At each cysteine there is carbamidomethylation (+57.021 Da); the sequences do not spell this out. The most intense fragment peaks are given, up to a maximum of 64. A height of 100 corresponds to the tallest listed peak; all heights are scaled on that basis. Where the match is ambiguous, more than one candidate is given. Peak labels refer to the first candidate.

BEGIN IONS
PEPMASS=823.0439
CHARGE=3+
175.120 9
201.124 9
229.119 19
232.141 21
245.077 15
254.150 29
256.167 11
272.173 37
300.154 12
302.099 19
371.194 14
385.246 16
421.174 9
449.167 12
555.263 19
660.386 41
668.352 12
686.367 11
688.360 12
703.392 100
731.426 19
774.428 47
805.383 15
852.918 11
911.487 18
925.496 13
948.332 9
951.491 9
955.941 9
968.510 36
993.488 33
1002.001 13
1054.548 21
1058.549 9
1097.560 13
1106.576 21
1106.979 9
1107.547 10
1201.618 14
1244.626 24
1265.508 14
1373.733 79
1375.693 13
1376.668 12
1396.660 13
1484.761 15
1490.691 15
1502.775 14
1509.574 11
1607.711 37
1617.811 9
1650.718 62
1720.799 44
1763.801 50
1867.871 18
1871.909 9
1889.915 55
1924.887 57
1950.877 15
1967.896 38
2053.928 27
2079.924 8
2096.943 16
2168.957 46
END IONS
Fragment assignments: 175.12 -> y1, 256.17 -> b3, 272.17 -> y2, 300.15 -> internal ALD, 302.10 -> internal DEG, 371.19 -> b4, 449.17 -> internal DEGF, 686.37 -> y5-NH3, 703.39 -> y5, 774.43 -> y6, 911.49 -> y7, 951.49 -> y8-NH3, 955.94 -> y15²⁺, 968.51 -> y8, 1097.56 -> y9, 1244.63 -> y10, 1490.69 -> y12, 1650.72 -> y13, 1763.80 -> y14, 1950.88 -> y16-NH3, 1967.90 -> y16, 2079.92 -> y17-NH3, 2096.94 -> y17
Candidate: AALDEGFICDMFEGHAPYK[+43.0058]PR, 0.90
Elemental formula: C109H159N29O33S2 | Monoisotopic mass: 2466.1097 Da | Precursor mass error: +0.1 ppm | Bond coverage: 15 of 20 | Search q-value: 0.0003

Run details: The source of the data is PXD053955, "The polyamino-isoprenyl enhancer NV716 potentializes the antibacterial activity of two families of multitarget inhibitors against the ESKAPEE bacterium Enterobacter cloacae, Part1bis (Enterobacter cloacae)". The sample under study is from Enterobacter cloacae. Recorded for this sample: strain: ATCC 23355; material: cell lysate; extract: streptavidin enrichment of click-labelled proteins. The sample was digested using trypsin. Instrument of acquisition: Q Exactive Plus. Processing: isotope clusters collapsed and converted to charge 1; other peaks left as measured.